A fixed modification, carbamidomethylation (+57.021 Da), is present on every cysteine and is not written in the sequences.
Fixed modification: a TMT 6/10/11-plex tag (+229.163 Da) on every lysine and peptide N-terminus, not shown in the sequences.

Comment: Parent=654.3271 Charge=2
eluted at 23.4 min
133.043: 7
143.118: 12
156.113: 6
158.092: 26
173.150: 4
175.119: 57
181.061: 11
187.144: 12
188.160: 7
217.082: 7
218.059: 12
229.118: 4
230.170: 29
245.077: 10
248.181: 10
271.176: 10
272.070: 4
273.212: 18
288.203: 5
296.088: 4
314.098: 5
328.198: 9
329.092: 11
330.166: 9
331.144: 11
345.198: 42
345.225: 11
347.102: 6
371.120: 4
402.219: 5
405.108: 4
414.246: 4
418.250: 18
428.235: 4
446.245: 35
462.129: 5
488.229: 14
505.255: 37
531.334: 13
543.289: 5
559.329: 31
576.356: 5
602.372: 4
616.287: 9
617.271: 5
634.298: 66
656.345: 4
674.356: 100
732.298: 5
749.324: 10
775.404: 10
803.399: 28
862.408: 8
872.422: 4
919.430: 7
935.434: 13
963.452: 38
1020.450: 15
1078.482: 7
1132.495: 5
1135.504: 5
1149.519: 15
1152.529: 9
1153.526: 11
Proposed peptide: DTLDECGLR - firm
PTMs: only the fixed ones | Calculated mass: 1306.6390 Da | Precursor mass error: +0.5 ppm | Explained intensity: 79% | Cleavages seen: 8 of 8 | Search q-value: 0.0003 | Organism: Rattus norvegicus | Order not fixed by the main ion series: none
Annotated peaks: 133.043 Imm-C(cam), 158.092 y1-17, 175.119 y1, 217.082 DE-28 internal, 218.059 CG internal, 229.118 LD internal, 230.170 tag ion, 245.077 DE internal, 271.176 y2-17, 288.203 y2, 328.198 y3-17, 329.092 ECG-18 internal, 330.166 TLD internal, 331.144 CGL internal, 345.198 b1, 345.225 y3, 347.102 ECG internal, 405.108 DEC internal, 418.250 a2, 428.235 b2-18, 446.245 b2, 462.129 DECG internal, 488.229 y4-17, 505.255 y4, 531.334 a3, 559.329 b3, 616.287 y5-18, 617.271 y5-17, 634.298 y5, 656.345 b4-18, 674.356 b4, 732.298 y6-17, 749.324 y6, 775.404 a5, 803.399 b5, 862.408 y7, 963.452 y8, 1020.450 b7

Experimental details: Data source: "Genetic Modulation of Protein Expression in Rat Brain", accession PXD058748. The material is from Rattus norvegicus. Recorded for this sample: material: whole brain. The digest was prepared with trypsin. Acquisition details: instrument Orbitrap Fusion, fragmentation HCD.